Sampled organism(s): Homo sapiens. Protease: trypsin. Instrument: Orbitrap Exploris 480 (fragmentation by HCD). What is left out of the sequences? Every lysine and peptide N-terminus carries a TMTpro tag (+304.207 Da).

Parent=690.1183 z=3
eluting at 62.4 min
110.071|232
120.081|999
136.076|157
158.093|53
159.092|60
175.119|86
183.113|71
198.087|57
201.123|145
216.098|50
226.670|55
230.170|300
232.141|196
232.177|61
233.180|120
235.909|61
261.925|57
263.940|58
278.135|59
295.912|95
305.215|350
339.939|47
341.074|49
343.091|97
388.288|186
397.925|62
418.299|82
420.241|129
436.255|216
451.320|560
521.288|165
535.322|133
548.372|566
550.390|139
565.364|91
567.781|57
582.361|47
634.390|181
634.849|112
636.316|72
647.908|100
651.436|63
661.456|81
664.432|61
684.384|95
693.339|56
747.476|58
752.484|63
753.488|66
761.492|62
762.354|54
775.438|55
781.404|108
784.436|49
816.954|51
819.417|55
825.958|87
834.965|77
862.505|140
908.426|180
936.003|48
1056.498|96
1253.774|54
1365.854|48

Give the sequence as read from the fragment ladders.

Precursor at m/z 690.1183 and 3+, hence neutral mass 2067.333 Da.

y ions read from the C-terminal end; the starting point is water plus a proton (19.018):
y1 451.320: +432.302 = K(+304.21)
y2 548.372: +97.052 = P
y3 661.456: +113.084 = L/I
From the end of the y ladder to the whole peptide (MH+): 1406.88 = residues not identified by this step

From the N-terminus, the b series, with one proton (1.007) as its origin:
b1 436.255: +435.248 = M with the terminal +304.21
b2 535.322: +99.067 = V
b3 634.390: +99.068 = V
b4 747.476: +113.086 = L/I
b5 862.505: +115.029 = D

b 862.505 plus y 661.456 differs from the neutral mass plus two protons by 545.39 = a gap, perhaps K(+304.21) + L/I

These steps get as far as MVVLD[545.39]LPK, leaving the gaps open. I and L are not distinguished.

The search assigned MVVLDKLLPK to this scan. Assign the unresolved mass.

- K(tmtpro)L: calculated 545.386, observed 545.39
Total: 2067.331 Da calculated, 2067.333 Da from the precursor.

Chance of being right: 0.99
Peak annotations: {"305.215": "intact tag", "436.255": "b1", "451.320": "y1", "535.322": "b2", "548.372": "y2", "634.390": "b3", "647.908": "b6^2+", "661.456": "y3", "747.476": "b4", "752.484": "b8-NH3^2+", "862.505": "b5"}